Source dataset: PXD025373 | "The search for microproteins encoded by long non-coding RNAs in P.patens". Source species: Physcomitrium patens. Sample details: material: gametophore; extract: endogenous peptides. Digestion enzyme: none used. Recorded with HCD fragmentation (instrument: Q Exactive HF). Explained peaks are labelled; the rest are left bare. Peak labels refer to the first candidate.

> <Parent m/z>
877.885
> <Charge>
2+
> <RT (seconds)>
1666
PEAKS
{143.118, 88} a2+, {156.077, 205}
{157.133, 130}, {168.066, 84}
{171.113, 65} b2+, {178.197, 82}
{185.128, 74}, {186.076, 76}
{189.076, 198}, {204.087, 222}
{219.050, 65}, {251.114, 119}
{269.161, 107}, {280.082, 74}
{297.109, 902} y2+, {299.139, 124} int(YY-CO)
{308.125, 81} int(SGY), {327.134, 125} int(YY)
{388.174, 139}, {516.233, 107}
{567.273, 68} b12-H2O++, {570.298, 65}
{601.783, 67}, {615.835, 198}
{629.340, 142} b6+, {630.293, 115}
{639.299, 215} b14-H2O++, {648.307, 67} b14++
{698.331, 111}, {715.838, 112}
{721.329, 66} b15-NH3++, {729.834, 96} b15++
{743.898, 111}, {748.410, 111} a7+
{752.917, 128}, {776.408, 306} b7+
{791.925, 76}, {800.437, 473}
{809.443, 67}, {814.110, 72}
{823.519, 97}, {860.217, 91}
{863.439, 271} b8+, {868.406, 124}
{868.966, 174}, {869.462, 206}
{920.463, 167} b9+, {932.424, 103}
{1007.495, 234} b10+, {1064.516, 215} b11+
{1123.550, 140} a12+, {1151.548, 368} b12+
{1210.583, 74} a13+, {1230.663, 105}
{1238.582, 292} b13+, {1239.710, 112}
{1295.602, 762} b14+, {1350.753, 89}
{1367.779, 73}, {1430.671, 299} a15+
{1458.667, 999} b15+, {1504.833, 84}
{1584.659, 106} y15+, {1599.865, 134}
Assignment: AVSRTNFSGSGSSGYYD
Estimated confidence: high
Competing matches: -
Molecular formula: C74H107N21O29; Explained intensity: 58%; Backbone bonds with an ion: 11 of 16; Neutral mass: 1753.755 Da; Residues the ladder does not order: A1-V2, S3-N6, Y16-D17